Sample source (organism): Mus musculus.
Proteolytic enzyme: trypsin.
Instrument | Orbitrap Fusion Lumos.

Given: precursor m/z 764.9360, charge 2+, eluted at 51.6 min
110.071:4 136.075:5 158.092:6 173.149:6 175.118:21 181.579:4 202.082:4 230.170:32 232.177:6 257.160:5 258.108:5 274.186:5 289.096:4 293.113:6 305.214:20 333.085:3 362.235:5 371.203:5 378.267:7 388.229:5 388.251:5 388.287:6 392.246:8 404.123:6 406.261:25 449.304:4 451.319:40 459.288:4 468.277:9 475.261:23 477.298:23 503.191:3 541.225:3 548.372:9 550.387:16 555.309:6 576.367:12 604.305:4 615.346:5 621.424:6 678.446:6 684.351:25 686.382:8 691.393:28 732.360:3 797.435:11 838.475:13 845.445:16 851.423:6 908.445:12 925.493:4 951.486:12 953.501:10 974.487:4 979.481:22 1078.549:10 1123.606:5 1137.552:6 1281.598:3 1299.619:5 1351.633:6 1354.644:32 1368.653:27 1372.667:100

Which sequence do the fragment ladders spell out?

Precursor m/z = 764.9360, charge = 2+, neutral mass = 1527.857 Da.

Series: y; read from: C-terminus; start: water plus a proton (19.018):
y1 451.319: +432.301 = K(+304.21)
y2 550.387: +99.068 = V
y3 621.424: +71.037 = A
y4 678.446: +57.022 = G
y5 838.475: +160.029 = C(+57.02)
y6 953.501: +115.026 = D
y8 1123.606: +170.105 = a gap consistent with A + V, or G + L/I
Last y ion to whole peptide (MH+): 405.26 = T with the terminal +304.21

We read the b series from the N-terminus, starting from a proton (1.007):
b1 406.261: +405.254 = T with the terminal +304.21
b2 477.298: +71.037 = A
b3 576.367: +99.069 = V
b4 691.393: +115.026 = D
b5 851.423: +160.030 = C(+57.02)
b6 908.445: +57.022 = G
b7 979.481: +71.036 = A
b8 1078.549: +99.068 = V
Mass difference, last b ion to MH+ minus H2O: 432.31 = K(+304.21)

matched_peptide = (tmtpro)-TAVDC(cam)GAVK(tmtpro); calculated_mass = 1527.858 Da.

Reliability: 99%
Identified fragments: y1 (451.319), y2 (550.387), y3 (621.424), y4 (678.446), y5 (838.475), y6 (953.501), y8 (1123.606), b1 (406.261), b2 (477.298), b3 (576.367), b4 (691.393), b5 (851.423), b6 (908.445), b7 (979.481), b8 (1078.549), b2-H2O (459.288), a1 (378.267), a2 (449.304), a3 (548.372), a7 (951.486), int C(cam)GA (289.096), int DC(cam)G (333.085), int DC(cam)GA (404.123), whole tag (305.214)